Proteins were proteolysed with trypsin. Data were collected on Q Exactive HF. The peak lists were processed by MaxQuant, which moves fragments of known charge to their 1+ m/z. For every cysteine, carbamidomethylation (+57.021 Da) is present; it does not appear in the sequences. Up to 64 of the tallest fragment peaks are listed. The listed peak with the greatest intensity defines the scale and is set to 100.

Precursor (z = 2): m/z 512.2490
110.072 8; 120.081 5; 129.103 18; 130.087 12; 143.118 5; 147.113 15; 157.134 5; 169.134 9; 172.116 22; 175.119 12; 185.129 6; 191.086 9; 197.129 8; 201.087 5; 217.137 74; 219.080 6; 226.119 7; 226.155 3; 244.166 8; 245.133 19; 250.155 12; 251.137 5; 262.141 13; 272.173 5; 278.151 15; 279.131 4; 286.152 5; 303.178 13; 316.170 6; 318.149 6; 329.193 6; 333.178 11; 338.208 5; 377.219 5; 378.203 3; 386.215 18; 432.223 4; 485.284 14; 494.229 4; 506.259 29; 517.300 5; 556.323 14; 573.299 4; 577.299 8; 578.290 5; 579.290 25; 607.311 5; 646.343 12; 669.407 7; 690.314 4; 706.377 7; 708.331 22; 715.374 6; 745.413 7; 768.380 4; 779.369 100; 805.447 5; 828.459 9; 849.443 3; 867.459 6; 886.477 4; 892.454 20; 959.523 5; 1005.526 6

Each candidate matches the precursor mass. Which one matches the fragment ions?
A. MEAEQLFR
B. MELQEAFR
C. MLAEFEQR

Final answer: C, MLAEFEQR. Ion types: b and y; matched: 2 for A, 2 for B and 9 for C.

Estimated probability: 99%
Matched peaks:
m/z 120.081: immonium F
m/z 157.134: internal LA-CO
m/z 175.119: y1
m/z 185.129: internal LA
m/z 201.087: internal AE
m/z 217.137: a2
m/z 245.133: b2
m/z 286.152: y2-NH3
m/z 303.178: y2
m/z 316.170: b3
m/z 432.223: y3
m/z 579.290: y4
m/z 708.331: y5
m/z 779.369: y6
m/z 892.454: y7